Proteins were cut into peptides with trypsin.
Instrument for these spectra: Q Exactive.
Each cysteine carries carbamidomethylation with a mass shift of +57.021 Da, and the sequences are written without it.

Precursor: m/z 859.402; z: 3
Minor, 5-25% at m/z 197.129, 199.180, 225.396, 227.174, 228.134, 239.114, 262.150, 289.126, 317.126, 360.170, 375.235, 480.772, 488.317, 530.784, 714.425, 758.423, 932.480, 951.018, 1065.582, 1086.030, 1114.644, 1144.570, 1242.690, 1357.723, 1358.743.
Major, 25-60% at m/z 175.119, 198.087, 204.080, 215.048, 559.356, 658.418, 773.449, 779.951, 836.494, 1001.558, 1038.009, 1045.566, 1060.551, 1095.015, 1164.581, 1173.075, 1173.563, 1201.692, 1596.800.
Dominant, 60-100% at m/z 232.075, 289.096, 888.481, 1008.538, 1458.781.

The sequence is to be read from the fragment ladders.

For precursor m/z 859.402 and charge 3+: neutral mass 2575.184 Da.

y series, read from the C-terminus, starting from water plus a proton (19.018):
y1 175.119: +156.101 = R
y2 262.150: +87.031 = S
y3 375.235: +113.085 = L/I
y4 488.317: +113.082 = L/I
y5 559.356: +71.039 = A
y6 658.418: +99.062 = V
y7 773.449: +115.031 = D
y8 888.481: +115.032 = D
y9 1001.558: +113.077 = L/I
y10 1114.644: +113.086 = L/I
y11 1242.690: +128.046 = Q
y12 1357.723: +115.033 = D
y13 1458.781: +101.058 = T
Delta (MH+ - last y): 1117.41 = a stretch of undetermined residues

We read the b series from the N-terminus, starting from a proton (1.007):
b2 232.075: +231.068 = possibly A + C(+57.02) (order not shown)
b3 289.096: +57.021 = G

From b 289.096, y 1458.781 and the neutral mass: 829.32 = a stretch of undetermined residues

Partial sequence: <231.068>G<829.32>TDQLLDDVALLSR. L is written for L/I.

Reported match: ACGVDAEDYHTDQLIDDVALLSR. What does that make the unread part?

231.068 = AC(+57.02) (calculated 231.068)
829.32 = VDAEDYH (calculated 829.324)
The peptide's calculated mass is 2575.186 Da.

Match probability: 0.99
Annotated peaks: 175.12 y1 | 199.18 int(LI-CO) | 204.08 a2 | 227.17 int(LI) | 232.08 b2 | 239.11 int(HT) | 262.15 y2 | 289.10 b3 | 317.13 int(CGV) | 375.24 y3 | 488.32 y4 | 559.36 y5 | 658.42 y6 | 773.45 y7 | 888.48 y8 | 1001.56 y9 | 1086.03 y19-H2O++ | 1095.02 y19++ | 1114.64 y10 | 1144.57 y20++ | 1173.08 y21++ | 1242.69 y11 | 1357.72 y12 | 1458.78 y13